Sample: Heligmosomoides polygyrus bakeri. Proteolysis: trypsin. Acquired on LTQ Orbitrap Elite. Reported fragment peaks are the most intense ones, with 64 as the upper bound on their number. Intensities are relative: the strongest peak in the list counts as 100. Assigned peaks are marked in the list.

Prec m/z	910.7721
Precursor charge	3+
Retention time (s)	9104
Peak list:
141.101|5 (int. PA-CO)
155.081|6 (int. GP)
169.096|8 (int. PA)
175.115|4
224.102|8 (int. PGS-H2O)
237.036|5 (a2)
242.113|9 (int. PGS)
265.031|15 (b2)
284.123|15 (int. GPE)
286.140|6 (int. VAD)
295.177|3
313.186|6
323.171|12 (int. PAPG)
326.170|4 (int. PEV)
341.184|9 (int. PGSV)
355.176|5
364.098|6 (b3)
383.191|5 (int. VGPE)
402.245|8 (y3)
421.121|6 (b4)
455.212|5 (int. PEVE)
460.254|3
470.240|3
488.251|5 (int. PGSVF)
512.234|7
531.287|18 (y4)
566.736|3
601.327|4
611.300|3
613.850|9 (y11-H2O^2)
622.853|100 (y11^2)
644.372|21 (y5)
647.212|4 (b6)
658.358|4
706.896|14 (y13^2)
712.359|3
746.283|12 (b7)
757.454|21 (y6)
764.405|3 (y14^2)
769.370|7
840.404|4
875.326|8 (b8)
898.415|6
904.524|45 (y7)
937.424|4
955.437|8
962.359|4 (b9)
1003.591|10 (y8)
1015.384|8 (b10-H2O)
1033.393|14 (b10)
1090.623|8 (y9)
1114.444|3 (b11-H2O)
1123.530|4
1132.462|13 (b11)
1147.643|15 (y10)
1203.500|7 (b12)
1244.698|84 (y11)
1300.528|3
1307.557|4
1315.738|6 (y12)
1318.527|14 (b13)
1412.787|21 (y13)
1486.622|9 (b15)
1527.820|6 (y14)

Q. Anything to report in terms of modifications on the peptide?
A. Yes, the peptide bears methylthio (MMTS) blocking on C2.

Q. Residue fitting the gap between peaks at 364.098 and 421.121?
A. Gap 57.023: glycine (G), residue mass 57.021.

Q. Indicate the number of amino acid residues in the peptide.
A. It has 26 residues.

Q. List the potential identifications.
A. DC(mmts)VGPEVESAVADPAPGSVFLLENLR, probability 0.99

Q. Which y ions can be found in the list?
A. y3, y4, y5, y6, y7, y8, y9, y10, y11, y12, y13 and y14.

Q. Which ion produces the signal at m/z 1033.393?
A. What appears at m/z 1033.393 is b10, namely the first 10 residues (DCVGPEVESA), charge 1+.

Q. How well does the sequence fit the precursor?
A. Computed m/z 910.7753, giving -3.5 ppm error.

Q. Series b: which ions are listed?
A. b2, b3, b4, b6, b7, b8, b9, b10, b11, b12, b13 and b15.